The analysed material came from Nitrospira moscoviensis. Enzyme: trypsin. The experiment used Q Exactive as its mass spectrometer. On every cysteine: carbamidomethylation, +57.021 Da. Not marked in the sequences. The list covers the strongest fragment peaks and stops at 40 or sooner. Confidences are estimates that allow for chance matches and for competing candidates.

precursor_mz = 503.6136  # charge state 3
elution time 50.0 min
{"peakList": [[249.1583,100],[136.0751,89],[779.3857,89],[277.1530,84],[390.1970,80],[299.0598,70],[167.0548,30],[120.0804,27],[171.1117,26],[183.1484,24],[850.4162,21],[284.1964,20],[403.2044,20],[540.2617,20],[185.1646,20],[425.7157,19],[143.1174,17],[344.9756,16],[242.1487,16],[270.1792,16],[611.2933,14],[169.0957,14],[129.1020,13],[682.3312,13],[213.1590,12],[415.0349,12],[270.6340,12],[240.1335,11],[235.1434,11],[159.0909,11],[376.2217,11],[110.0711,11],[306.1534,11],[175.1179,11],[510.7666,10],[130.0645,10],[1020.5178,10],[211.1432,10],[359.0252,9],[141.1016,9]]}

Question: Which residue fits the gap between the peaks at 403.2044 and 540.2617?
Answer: The residue matching the gap of 137.0573 is histidine (H), residue mass 137.0589.

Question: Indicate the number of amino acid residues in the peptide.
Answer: It contains 15 residues.

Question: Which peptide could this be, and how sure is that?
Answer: LYVLGLAPAAHGGNR, 99%

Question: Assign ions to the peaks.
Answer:
y1: 175.12
y4: 403.20
y5: 540.26
y5^2: 270.63
y6: 611.29
y6^2: 306.15
y7: 682.33
y8: 779.39
y8^2: 390.20
y9: 850.42
y9^2: 425.72
y11: 1020.52
y11^2: 510.77
b2: 277.15
b3: 376.22
a2: 249.16
internal-AP-28: 141.10
internal-LG-28: 143.12
internal-AP: 169.10
internal-LG: 171.11
internal-VL-28: 185.16
internal-VL: 213.16
internal-APA: 240.13
internal-GLA: 242.15
internal-VLG: 270.18
internal-LGL: 284.20
H immonium: 110.07
Y immonium: 136.08